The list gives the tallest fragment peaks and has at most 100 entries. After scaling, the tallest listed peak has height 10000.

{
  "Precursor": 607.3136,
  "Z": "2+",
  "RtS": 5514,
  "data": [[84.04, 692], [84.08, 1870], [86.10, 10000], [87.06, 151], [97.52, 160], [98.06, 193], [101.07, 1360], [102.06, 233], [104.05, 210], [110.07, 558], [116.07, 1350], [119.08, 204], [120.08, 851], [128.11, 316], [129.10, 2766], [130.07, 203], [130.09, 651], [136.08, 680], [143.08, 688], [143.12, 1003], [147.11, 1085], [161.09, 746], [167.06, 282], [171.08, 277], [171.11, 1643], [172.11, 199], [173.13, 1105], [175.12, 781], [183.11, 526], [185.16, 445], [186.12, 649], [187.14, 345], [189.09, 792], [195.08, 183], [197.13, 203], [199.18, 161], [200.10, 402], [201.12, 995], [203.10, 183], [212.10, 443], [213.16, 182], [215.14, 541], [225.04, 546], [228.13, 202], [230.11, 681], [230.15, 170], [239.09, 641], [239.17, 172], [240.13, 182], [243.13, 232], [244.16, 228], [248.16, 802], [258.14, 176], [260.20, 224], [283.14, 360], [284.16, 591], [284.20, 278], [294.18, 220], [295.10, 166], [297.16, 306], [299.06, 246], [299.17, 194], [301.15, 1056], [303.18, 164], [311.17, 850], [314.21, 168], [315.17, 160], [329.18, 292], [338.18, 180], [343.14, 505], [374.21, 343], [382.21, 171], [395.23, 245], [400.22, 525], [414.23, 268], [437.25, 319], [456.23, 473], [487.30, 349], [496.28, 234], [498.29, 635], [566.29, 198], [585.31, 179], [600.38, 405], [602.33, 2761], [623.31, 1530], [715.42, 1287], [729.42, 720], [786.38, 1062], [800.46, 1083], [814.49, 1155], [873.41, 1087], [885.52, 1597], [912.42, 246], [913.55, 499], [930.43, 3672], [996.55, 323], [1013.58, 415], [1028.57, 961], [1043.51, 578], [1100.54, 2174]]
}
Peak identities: 175.12 is y(1)+ +R, 338.18 is y(2)+ +Y, 437.25 is y(3)+ +V, 566.29 is y(4)+ +E, 623.31 is y(5)+ +G, 786.38 is y(6)+ +Y, 873.41 is y(7)+ +S, 930.43 is y(8)+ +G, 1043.51 is y(9)+ +L, 1100.54 is y(10)+ +G, 171.11 is b(2)+ +IG, 284.20 is b(3)+ +L, 912.42 is y(8)-H2O+, 143.12 is a(2)+, 228.13 is GLG internal, 240.13 is LGS-H2O internal, 258.14 is LGS internal, 84.04 is immonium E-H2O, 86.10 is immonium L/I, 102.06 is immonium E, 136.08 is immonium Y
Match: IGLGSYGEVYR
Estimated confidence: 50%
Not ruled out: IGIGSYGEVYR (50%)
The sequence fits with Ile and with Leu.

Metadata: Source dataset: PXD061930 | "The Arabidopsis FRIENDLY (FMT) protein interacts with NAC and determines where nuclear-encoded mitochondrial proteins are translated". Sampled organism(s): Arabidopsis thaliana. The sample: material: seedlings; time: 8 days growth, 6 h biotin labelling; medium: liquid medium; extract: streptavidin-purified biotinylated proteins, on-bead trypsin digest. The proteins were cleaved with trypsin. Measured on Q Exactive Plus.